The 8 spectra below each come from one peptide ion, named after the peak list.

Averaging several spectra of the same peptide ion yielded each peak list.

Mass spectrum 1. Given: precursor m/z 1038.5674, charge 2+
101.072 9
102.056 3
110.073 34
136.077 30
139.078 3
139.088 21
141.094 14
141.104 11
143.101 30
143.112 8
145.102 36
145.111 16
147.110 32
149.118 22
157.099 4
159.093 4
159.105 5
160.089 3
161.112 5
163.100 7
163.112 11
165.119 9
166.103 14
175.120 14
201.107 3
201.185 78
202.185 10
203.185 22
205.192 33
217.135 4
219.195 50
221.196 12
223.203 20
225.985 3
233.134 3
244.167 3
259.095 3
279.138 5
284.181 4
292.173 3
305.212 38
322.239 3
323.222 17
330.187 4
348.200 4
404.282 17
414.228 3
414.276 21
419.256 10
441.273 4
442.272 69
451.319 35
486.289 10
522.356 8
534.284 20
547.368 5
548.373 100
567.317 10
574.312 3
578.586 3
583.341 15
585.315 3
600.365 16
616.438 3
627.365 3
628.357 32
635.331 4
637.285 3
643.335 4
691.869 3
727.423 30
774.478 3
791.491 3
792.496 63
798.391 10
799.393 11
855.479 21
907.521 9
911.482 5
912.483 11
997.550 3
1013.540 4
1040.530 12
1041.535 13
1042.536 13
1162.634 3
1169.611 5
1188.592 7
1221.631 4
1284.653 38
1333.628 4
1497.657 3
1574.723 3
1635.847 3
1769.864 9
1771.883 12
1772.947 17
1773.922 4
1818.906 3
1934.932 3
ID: [+304.2054]-HWVQWQDPFPK[+304.2054]
Chance of being right: 99%
Peak assignments: 548.373 [y2] | 442.272 [b1] | 792.496 [y4] | 1284.653 [b7] | 305.212 [tag ion] | 451.319 [y1] | 110.073 [immonium H] | 628.357 [b2] | 727.423 [b3] | 414.276 [a1] | 855.479 [b4] | 600.365 [a2] | 907.521 [y5] | 101.072 [immonium Q] | 1169.611 [b6] | 159.093 [immonium W] | 585.315 [b6²⁺] | 774.478 [y4-H2O]

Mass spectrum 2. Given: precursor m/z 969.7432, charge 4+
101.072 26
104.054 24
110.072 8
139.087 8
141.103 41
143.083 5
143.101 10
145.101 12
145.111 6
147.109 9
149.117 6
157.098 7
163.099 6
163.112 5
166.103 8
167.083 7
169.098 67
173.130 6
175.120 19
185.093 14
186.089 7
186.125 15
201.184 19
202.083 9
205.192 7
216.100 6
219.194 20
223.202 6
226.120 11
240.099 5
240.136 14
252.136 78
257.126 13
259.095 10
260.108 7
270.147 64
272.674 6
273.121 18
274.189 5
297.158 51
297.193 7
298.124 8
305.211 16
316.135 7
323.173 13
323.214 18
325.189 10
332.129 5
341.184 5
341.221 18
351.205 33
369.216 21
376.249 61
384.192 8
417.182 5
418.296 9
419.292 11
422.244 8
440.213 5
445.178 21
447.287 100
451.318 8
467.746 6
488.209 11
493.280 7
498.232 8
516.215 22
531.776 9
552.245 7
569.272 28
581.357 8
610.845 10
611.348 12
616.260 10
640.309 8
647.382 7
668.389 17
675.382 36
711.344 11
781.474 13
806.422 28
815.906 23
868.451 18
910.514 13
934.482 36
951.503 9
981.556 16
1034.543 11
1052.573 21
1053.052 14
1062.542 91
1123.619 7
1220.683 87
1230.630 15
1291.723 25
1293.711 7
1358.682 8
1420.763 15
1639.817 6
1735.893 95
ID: [+304.2054]-AAPMMQQPAQSNAAAPATVPSMEAPAAAEISGHIVR
Chance of being right: 99%
Peak assignments: 447.287 [b2] | 1735.893 [y17] | 1062.542 [b7] | 1220.683 [y12] | 252.136 [int(PAT-H2O)] | 169.098 [int(AP)] | 270.147 [int(PAT)] | 376.249 [b1] | 297.158 [int(QPA)] | 141.103 [int(AP-CO)] | 934.482 [b6] | 675.382 [b4] | 806.422 [b5] | 569.272 [int(PAQSNA)] | 101.072 [immonium Q] | 1291.723 [y13] | 104.054 [immonium M] | 516.215 [int(PSMEA)] | 1052.573 [y10] | 369.216 [int(PATV)] | 445.178 [int(PSME)] | 175.120 [y1] | 273.121 [int(SNA)] | 868.451 [y17²⁺] | 668.389 [y6] | 981.556 [y9] | 305.211 [tag ion] | 1420.763 [y14] | 1230.630 [b9] | 185.093 [int(PS)] | 240.136 [int(AAP)] | 781.474 [y7] | 910.514 [y8] | 257.126 [int(QQ)] | 611.348 [y12²⁺ iso1] | 419.292 [a2] | 488.209 [int(PMMQ)] | 226.120 [int(QP)] | 1034.543 [a7] | 616.260 [int(PMMQQ)] | 610.845 [y12²⁺] | 202.083 [int(SN)] | 110.072 [immonium H] | 298.124 [int(PSM-H2O)] | 384.192 [int(PAQS)] | 1358.682 [b10] | 498.232 [int(PAQSN)] | 581.357 [y5] | 157.098 [int(PS-CO)] | 167.083 [int(PS-H2O)] | 1123.619 [y11] | 316.135 [int(PSM)] | 647.382 [a4] | 260.108 [int(MQ)] | 186.089 [int(NA)] | 216.100 [int(QS)] | 332.129 [int(MEA)] | 341.184 [int(APAT)] | 143.083 [int(AA)] | 440.213 [int(PAAAE)] | 274.189 [y2]

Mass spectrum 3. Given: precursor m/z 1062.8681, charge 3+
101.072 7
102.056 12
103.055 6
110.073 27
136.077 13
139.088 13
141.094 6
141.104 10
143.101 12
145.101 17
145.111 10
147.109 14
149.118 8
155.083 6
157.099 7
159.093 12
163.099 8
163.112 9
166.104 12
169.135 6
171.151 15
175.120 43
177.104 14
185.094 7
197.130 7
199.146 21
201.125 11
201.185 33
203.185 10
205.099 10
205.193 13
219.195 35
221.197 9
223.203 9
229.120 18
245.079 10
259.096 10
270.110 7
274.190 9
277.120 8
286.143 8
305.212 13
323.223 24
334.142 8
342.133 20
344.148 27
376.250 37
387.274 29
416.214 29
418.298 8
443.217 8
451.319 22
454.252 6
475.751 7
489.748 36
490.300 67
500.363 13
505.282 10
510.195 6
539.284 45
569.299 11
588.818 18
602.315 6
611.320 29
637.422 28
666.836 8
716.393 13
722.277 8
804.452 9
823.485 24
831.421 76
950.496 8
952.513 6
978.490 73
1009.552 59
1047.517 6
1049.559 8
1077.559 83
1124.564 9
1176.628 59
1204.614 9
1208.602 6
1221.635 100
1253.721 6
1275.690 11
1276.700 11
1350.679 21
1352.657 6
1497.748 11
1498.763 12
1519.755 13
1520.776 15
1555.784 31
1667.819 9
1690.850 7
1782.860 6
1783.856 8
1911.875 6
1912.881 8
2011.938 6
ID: [+304.2054]-ANPEDFVVVEDLGFEPDGEGEHILVR
Chance of being right: 99%
Peak assignments: 1221.635 [y11] | 1077.559 [b7] | 831.421 [b5] | 978.490 [b6] | 490.300 [b2] | 1176.628 [b8] | 1009.552 [y9] | 175.120 [y1] | 376.250 [b1] | 611.320 [y11²⁺] | 387.274 [y3] | 637.422 [y5] | 110.073 [immonium H] | 344.148 [int(VED)] | 823.485 [y7] | 1350.679 [y12] | 199.146 [int(VV)] | 342.133 [int(PED)] | 229.120 [int(VE)] | 171.151 [int(VV-CO)] | 1520.776 [b11 iso1] | 177.104 [int(GF-CO)] | 305.212 [tag ion] | 500.363 [y4] | 716.393 [b4] | 1519.755 [b11] | 1498.763 [y13 iso1] | 102.056 [immonium E] | 1276.700 [b9 iso1] | 1497.748 [y13] | 201.125 [int(VE-CO)] | 1275.690 [b9] | 505.282 [y9²⁺] | 205.099 [int(GF)] | 245.079 [int(ED)] | 1124.564 [y10] | 274.190 [y2] | 1204.614 [y11-NH3] | 666.836 [y12-H2O²⁺] | 286.143 [int(DLG)] | 443.217 [int(VVED)] | 1049.559 [a7] | 334.142 [int(GFE)] | 277.120 [int(FE)] | 1783.856 [y16 iso1] | 950.496 [a6] | 270.110 [int(PDG)] | 952.513 [y8] | 602.315 [y11-H2O²⁺] | 1782.860 [y16]

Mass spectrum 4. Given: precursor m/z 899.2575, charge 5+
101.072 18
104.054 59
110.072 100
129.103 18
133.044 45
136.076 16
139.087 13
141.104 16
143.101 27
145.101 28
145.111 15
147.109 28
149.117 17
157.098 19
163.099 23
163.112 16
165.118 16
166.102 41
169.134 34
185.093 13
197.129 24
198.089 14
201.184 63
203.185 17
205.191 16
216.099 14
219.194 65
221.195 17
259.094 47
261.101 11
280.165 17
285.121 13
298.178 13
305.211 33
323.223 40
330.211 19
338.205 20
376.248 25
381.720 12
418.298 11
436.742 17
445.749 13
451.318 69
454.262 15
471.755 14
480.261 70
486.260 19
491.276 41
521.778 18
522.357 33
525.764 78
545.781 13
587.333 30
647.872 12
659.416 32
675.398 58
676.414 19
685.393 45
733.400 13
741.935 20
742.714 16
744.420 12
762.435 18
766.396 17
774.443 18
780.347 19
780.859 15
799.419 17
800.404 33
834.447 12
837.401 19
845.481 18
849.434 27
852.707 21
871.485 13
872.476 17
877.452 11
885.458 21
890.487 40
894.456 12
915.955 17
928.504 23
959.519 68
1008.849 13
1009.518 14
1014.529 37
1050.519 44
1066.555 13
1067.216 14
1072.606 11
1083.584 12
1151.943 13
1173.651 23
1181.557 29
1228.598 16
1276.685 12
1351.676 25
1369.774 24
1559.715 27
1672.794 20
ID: [+304.2054]-ADLASQC[+57.0215]MLGVPSYDR[+0.9840]PLVQGDTN[+0.9840]DLPVTINADHAK[+304.2054]
Chance of being right: 95%
Peak assignments: 110.072 [immonium H] | 480.261 [y6²⁺] | 451.318 [y1] | 959.519 [y6] | 104.054 [immonium M] | 675.398 [b4] | 133.044 [immonium C(cam)] | 685.393 [y10²⁺] | 1050.519 [b7] | 491.276 [b2] | 890.487 [b6] | 169.134 [int(VP-CO)] | 305.211 [tag ion] | 522.357 [y2] | 659.416 [y3] | 587.333 [y8²⁺] | 1181.557 [b8] | 1351.676 [b10] | 376.248 [b1] | 197.129 [int(VP)] | 1369.774 [y10] | 1173.651 [y8] | 741.935 [y11²⁺] | 157.098 [int(GV)] | 330.211 [y3²⁺] | 762.435 [b5] | 101.072 [immonium Q] | 845.481 [y5] | 774.443 [y4] | 129.103 [int(GV-CO)] | 280.165 [int(PVT-H2O)] | 872.476 [b6-H2O] | 136.076 [immonium Y] | 471.755 [y6-NH3²⁺] | 216.099 [int(SQ)] | 198.089 [int(SQ-H2O)] | 298.178 [int(PVT)] | 185.093 [int(PS)] | 744.420 [b5-H2O] | 1072.606 [y7]

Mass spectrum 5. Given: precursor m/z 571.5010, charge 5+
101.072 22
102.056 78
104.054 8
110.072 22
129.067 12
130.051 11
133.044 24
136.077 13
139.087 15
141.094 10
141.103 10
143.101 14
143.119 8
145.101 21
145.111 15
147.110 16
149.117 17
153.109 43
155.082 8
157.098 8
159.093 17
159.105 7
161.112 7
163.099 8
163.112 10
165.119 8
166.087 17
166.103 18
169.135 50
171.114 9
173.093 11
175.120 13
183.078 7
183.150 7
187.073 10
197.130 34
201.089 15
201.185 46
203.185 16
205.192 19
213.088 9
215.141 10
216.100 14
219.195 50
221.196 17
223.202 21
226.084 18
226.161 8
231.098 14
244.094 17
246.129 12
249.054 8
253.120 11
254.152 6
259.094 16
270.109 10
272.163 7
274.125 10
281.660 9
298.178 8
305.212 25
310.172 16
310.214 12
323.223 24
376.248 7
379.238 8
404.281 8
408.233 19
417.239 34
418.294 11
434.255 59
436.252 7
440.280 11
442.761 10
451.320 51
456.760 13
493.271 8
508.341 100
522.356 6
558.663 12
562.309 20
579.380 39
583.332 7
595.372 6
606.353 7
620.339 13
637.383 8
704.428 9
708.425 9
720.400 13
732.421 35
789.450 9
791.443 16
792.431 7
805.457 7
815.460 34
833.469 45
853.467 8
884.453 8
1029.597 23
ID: [+304.2054]-EQGLTPVLC[+57.0215]IGETEAENEAGK[+304.2054]
Chance of being right: 90%
Peak assignments: 508.341 [y2] | 102.056 [immonium E] | 434.255 [b1] | 451.320 [y1] | 833.469 [b5] | 579.380 [y3] | 732.421 [b4] | 815.460 [b5-H2O] | 305.212 [tag ion] | 133.044 [immonium C(cam)] | 1029.597 [b7] | 101.072 [immonium Q] | 562.309 [b2] | 310.214 [int(PVL)] | 704.428 [a4] | 708.425 [y4] | 226.161 [y1²⁺] | 298.178 [int(TPV)] | 583.332 [int(PVLC[+57.0215]I)] | 272.163 [int(GLT)] | 254.152 [int(GLT-H2O)]

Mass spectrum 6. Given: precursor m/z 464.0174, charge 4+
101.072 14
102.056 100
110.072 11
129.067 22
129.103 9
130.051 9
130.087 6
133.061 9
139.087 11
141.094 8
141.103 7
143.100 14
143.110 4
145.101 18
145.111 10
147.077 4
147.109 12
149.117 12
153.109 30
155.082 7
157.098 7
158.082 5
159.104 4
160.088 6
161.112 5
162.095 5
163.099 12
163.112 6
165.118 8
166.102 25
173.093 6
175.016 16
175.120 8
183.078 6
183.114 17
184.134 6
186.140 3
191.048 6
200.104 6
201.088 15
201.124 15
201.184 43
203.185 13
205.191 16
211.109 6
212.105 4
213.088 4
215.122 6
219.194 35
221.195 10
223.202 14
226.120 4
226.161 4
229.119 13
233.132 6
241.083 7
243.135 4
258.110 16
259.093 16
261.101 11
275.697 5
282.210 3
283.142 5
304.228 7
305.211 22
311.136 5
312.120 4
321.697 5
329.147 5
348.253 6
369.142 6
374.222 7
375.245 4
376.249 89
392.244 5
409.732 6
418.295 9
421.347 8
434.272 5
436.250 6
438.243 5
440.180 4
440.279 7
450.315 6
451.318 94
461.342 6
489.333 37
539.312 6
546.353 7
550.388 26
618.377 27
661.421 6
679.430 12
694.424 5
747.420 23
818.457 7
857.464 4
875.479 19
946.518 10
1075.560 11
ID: [+304.2054]-ALEEAGAEVEVK[+304.2054]
Chance of being right: 99%
Peak assignments: 102.056 [immonium E] | 451.318 [y1] | 376.249 [b1] | 489.333 [b2] | 618.377 [b3] | 550.388 [y2] | 747.420 [b4] | 305.211 [tag ion] | 875.479 [b6] | 258.110 [int(EAG)] | 679.430 [y3] | 1075.560 [b8] | 946.518 [b7] | 818.457 [b5] | 461.342 [a2] | 661.421 [y3-H2O] | 200.104 [int(AGA)] | 348.253 [a1] | 329.147 [int(EAGA)] | 275.697 [y2²⁺] | 857.464 [b6-H2O] | 226.161 [y1²⁺]

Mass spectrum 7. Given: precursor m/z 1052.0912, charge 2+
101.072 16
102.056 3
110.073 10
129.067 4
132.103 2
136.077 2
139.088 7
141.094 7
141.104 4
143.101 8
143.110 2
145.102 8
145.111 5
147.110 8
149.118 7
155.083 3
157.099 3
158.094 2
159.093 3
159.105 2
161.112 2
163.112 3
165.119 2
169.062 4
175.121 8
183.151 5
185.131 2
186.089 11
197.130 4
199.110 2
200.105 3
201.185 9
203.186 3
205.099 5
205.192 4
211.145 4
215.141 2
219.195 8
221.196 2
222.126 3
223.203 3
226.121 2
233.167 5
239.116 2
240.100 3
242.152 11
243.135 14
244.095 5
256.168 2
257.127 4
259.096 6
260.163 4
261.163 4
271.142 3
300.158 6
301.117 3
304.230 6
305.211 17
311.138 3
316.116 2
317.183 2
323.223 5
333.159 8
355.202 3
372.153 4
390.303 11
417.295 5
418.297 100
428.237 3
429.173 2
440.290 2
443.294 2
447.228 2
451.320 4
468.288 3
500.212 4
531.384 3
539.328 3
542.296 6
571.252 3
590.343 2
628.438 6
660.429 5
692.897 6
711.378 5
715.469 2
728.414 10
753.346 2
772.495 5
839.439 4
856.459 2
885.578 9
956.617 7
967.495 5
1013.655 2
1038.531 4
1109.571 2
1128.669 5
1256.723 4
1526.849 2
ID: [+304.2054]-IPISGIAGDQQAALFGQL
Chance of being right: 99%
Peak assignments: 418.297 [b1] | 305.211 [tag ion] | 101.072 [immonium Q] | 243.135 [y2-NH3] | 242.152 [y2-H2O] | 390.303 [a1] | 885.578 [b6] | 333.159 [int(FGQ)] | 956.617 [b7] | 628.438 [b3] | 300.158 [y3-NH3] | 1128.669 [b9] | 244.095 [int(AGD)] | 772.495 [b5] | 1256.723 [b10] | 260.163 [y2] | 372.153 [int(DQQ)] | 539.328 [int(PISGIA)] | 271.142 [int(QAA)] | 468.288 [int(PISGI)] | 355.202 [int(PISG)] | 301.117 [int(GDQ)] | 256.168 [int(AAL)] | 715.469 [b4] | 1526.849 [b13] | 1013.655 [b8] | 317.183 [y3] | 447.228 [y4-NH3] | 132.103 [y1] | 429.173 [int(GDQQ)]

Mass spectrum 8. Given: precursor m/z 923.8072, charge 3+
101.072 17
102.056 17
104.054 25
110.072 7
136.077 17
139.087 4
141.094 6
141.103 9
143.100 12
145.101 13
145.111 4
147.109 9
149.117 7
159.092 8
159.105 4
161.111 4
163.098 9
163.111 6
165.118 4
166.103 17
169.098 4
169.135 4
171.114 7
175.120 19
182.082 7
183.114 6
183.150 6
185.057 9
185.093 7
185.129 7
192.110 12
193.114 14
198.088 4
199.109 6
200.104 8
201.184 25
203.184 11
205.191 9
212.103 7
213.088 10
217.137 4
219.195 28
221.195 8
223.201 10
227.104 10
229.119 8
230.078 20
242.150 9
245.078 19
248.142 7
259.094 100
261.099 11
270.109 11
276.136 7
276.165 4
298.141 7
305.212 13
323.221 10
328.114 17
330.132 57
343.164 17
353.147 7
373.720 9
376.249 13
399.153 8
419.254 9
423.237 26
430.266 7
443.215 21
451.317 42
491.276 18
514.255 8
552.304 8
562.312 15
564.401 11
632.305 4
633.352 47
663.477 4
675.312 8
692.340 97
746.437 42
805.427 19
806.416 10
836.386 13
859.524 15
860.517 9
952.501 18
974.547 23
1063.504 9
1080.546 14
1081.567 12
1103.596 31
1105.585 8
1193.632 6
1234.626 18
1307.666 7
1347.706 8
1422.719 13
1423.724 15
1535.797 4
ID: [+304.2054]-ADAALLDEMIN[+0.9840]NIQFIPGDFTR
Chance of being right: 90%
Other candidates: [+304.2054]-ADAALLDEMINN[+0.9840]IQFIPGDFTR 10%
The doubt is over which residue is modified.
Peak assignments, taking the likeliest candidate: 692.340 [y6] | 633.352 [b4] | 746.437 [b5] | 1103.596 [b8] | 423.237 [y3] | 104.054 [immonium M] | 974.547 [b7] | 175.120 [y1] | 805.427 [y7] | 491.276 [b2] | 952.501 [y8] | 1234.626 [b9] | 101.072 [immonium Q] | 102.056 [immonium E] | 343.164 [int(IN[+0.9840]N)] | 562.312 [b3] | 859.524 [b6] | 1423.724 [y12 iso1] | 1080.546 [y9] | 305.212 [tag ion] | 1422.719 [y12] | 376.249 [b1] | 1081.567 [y9 iso1] | 270.109 [int(PGD)] | 806.416 [y7 iso1] | 860.517 [b6 iso1] | 1063.504 [y9-NH3] | 675.312 [y6-NH3] | 1347.706 [b10] | 298.141 [y5²⁺] | 1307.666 [y11] | 1193.632 [y10] | 276.165 [y2] | 1535.797 [y13]

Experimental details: The biological source of the sample is Escherichia coli. Fragment ions were generated by HCD.